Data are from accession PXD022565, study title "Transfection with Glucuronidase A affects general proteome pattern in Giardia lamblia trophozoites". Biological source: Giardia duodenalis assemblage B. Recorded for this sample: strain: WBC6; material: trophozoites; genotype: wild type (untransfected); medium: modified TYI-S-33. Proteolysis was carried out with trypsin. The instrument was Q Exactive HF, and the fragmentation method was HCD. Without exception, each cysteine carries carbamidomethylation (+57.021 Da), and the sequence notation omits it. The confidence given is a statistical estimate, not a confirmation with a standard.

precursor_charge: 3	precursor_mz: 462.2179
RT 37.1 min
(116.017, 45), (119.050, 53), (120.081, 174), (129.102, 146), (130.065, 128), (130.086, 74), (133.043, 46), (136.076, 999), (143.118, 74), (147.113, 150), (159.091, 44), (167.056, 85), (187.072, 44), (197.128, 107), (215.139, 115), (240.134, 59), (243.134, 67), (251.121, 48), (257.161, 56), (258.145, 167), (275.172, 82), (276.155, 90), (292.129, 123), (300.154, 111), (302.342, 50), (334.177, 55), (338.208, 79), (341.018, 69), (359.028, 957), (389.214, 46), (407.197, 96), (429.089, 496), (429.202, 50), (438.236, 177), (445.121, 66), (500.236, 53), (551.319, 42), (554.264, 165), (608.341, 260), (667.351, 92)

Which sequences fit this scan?
* KENWCLFMEK 0.99

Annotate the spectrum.
ion	m/z
y1	147.113
y2	276.155
y3	407.197
y4	554.264
y5	667.351
y5++	334.177
b2	258.145
y1-H2O	129.102
y1-NH3	130.086
b2-H2O	240.134
immonium F	120.081
immonium C(cam)	133.043
immonium W	159.091

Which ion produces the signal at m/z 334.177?
The peak at m/z 334.177 comes from y5++, that is, the last 5 residues (LFMEK), charge 2+.